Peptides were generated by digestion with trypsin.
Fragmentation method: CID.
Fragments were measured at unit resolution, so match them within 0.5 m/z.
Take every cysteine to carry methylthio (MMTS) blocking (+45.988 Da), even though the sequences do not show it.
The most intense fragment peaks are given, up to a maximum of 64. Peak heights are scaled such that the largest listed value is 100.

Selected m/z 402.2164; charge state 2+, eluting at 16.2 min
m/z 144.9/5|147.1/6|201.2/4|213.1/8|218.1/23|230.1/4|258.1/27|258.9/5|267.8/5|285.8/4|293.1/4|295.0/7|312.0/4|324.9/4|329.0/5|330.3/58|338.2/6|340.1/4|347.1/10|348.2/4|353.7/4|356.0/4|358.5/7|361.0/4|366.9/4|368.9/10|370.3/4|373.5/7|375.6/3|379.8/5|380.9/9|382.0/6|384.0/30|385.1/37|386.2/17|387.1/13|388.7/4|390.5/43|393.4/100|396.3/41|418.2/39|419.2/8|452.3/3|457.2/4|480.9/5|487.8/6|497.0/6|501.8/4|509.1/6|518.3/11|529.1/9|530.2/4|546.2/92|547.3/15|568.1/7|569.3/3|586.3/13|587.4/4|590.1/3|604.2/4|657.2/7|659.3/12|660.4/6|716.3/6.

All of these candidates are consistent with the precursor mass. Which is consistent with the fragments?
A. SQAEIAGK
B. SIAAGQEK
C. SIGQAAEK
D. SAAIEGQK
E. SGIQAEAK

E
Matched b and y ions per candidate: 8 for A, 5 for B, 11 for C, 6 for D and 15 for E.

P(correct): 99%
Explained peaks: y1 = 147.1 | y2 = 218.1 | y3 = 347.1 | y4 = 418.2 | y5 = 546.2 | y6 = 659.3 | y6 2+ = 330.3 | y7 = 716.3 | b3 = 258.1 | b4 = 386.2 | b5 = 457.2 | b6 = 586.3 | b7 = 657.2 | a3 = 230.1 | precursor-H2O 2+ = 393.4 | y4 iso1 = 419.2 | y5 iso1 = 547.3 | b6 iso1 = 587.4 | y6 iso1 = 660.4